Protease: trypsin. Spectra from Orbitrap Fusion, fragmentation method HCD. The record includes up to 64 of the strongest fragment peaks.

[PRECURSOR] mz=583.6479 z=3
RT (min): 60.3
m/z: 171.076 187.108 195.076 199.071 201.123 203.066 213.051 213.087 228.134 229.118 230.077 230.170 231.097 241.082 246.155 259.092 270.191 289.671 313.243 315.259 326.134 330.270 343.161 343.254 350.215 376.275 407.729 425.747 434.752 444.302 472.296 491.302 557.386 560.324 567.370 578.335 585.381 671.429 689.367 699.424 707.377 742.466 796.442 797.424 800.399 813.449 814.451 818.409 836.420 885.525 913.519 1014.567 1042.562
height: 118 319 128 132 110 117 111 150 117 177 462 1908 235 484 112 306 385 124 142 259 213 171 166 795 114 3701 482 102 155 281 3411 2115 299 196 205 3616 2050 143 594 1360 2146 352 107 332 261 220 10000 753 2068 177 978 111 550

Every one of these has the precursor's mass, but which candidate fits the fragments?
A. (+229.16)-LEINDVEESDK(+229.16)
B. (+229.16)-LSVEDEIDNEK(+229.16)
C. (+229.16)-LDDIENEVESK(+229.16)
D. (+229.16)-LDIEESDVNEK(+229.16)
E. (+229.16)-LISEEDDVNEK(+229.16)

Candidate A. b and y ions matched in the spectrum: 14 for A, 2 for B, 2 for C, 2 for D and 2 for E.

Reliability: 99%
Assigned peaks:
201.123,int(VE-CO)
203.066,int(SD)
228.134,int(IN)
229.118,int(VE)
230.077,int(ND)
230.170,cleaved tag
231.097,int(EE-CO)
241.082,int(EE-H2O)
246.155,y2²⁺
259.092,int(EE)
289.671,y3²⁺
315.259,a1
343.161,int(IND)
343.254,b1
376.275,y1
444.302,a2
472.296,b2
491.302,y2
557.386,a3
560.324,y3-H2O
567.370,b3-H2O
578.335,y3
585.381,b3
671.429,a4
689.367,y4-H2O
699.424,b4
707.377,y4
796.442,b5-H2O
797.424,b5-NH3
814.451,b5
818.409,y5-H2O
836.420,y5
885.525,a6
913.519,b6
1014.567,a7
1042.562,b7